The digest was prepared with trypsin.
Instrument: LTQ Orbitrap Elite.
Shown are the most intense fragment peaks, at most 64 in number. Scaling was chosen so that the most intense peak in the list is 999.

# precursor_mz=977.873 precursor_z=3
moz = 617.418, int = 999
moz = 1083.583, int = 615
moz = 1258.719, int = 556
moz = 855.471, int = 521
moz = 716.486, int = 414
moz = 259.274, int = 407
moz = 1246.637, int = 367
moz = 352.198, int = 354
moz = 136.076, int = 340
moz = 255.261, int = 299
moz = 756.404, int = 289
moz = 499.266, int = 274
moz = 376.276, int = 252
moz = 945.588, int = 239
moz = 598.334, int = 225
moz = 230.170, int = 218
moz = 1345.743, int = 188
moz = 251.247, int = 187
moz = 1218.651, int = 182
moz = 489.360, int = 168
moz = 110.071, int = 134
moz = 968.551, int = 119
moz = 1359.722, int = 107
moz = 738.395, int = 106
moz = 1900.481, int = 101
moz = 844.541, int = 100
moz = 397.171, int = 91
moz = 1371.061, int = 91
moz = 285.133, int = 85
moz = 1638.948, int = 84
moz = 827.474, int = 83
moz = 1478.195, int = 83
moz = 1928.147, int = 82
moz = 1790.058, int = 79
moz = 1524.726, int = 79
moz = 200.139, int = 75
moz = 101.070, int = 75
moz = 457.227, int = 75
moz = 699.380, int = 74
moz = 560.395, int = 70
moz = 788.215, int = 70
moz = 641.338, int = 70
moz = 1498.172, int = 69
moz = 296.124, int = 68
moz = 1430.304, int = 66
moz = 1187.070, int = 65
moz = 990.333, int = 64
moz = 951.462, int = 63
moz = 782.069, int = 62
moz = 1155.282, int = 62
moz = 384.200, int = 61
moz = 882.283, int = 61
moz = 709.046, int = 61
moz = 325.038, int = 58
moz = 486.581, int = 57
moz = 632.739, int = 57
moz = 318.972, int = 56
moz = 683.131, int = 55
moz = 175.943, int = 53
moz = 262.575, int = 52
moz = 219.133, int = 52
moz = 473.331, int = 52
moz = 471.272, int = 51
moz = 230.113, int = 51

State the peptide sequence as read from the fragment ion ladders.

The precursor at m/z 977.873 with charge 3+ has a neutral mass of 2930.597 Da.

The y series goes from the C-terminus, and its starting value is water plus a proton (19.018):
y1 376.276: +357.258 = K(+229.16)
y2 489.360: +113.084 = L/I
y3 560.395: +71.035 = A
y4 617.418: +57.023 = G
y5 716.486: +99.068 = V
y6 844.541: +128.055 = Q
y7 945.588: +101.047 = T
y ion 1258.719: +313.131 = a stretch that the mass alone does not identify
y ion 1345.743: +87.024 = S
Beyond the last y ion, up to the whole peptide (MH+): 1585.86 = a stretch that the mass alone does not identify

Here is the b series, read from the N-terminus and starting from a proton (1.007):
b ion 352.198: +351.191 = a stretch that the mass alone does not identify
b ion 499.266: +147.068 = F
b ion 598.334: +99.068 = V
b ion 699.380: +101.046 = T
b ion 756.404: +57.024 = G
b ion 855.471: +99.067 = V
b ion 968.551: +113.080 = L/I
b ion 1083.583: +115.032 = D
b ion 1246.637: +163.054 = Y
b ion 1359.722: +113.085 = L/I

Across the two ladders, b 1359.722 to the complement of y 1345.743: 227.15 = a gap, perhaps A + R, or L/I + N, or Q + V

Partial sequence: [351.191 Da]FVTGVLDYL[227.15 Da]S[313.131 Da]TQVGALK[TMT6plex]. Any L could be I.

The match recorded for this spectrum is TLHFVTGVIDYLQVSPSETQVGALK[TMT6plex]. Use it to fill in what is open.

351.191 = TLH (calculated 351.191)
227.15 = QV (calculated 227.127)
313.131 = PSE (calculated 313.127)
Peptide mass: 2930.596 Da (calculated).

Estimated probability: 0.99
Assignments: y4 at 617.42 | b10 at 1083.58 | y10 at 1258.72 | b8 at 855.47 | y5 at 716.49 | b11 at 1246.64 | b3 at 352.20 | Imm-Y at 136.08 | b7 at 756.40 | b4 at 499.27 | y1 at 376.28 | y7 at 945.59 | b5 at 598.33 | tag ion at 230.17 | y11 at 1345.74 | a11 at 1218.65 | y2 at 489.36 | Imm-H at 110.07 | b9 at 968.55 | b12 at 1359.72 | b7-H2O at 738.40 | y6 at 844.54 | int. HF at 285.13 | a8 at 827.47 | Imm-Q at 101.07 | b6 at 699.38 | y3 at 560.40 | int. HFV at 384.20 | a4 at 471.27 | int. TQ at 230.11